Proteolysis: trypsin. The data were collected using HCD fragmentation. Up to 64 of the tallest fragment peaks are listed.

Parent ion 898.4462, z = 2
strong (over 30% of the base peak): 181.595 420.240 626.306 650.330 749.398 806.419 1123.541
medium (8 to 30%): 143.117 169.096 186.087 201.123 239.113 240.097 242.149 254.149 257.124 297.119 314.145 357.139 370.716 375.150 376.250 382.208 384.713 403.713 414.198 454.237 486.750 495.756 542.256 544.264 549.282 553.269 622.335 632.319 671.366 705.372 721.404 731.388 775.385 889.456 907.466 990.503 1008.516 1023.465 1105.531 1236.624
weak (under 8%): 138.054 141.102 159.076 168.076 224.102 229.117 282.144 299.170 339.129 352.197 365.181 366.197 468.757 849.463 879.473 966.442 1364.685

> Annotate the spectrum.
* 159.076 = internal GT
* 186.087 = internal QG
* 201.123 = internal TV
* 229.117 = y2-H2O
* 242.149 = internal LQ
* 257.124 = internal QQ
* 299.170 = internal QGI
* 314.145 = internal QQG
* 375.150 = internal GTTD
* 414.198 = y4-H2O
* 420.240 = b1
* 542.256 = y5-H2O
* 549.282 = b2
* 622.335 = a3
* 632.319 = b3-H2O
* 650.330 = b3
* 721.404 = a4
* 731.388 = b4-H2O
* 749.398 = b4
* 806.419 = b5
* 879.473 = a6
* 907.466 = b6
* 990.503 = b7-H2O
* 1008.516 = b7
* 1105.531 = b8-H2O
* 1123.541 = b8
* 1236.624 = b9
* 1364.685 = b10

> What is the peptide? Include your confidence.
1) (tmtpro)-DETVGTTDLQQGID: high

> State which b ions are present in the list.
b1, b2, b3, b4, b5, b6, b7, b8, b9 and b10.

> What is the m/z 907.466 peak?
m/z 907.466 corresponds to b6, i.e. the first 6 residues (DETVGT), charge 1+.

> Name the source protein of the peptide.
Myosin light chain kinase 3 (Mylk3, Q3UIZ8), residues 414 to 427.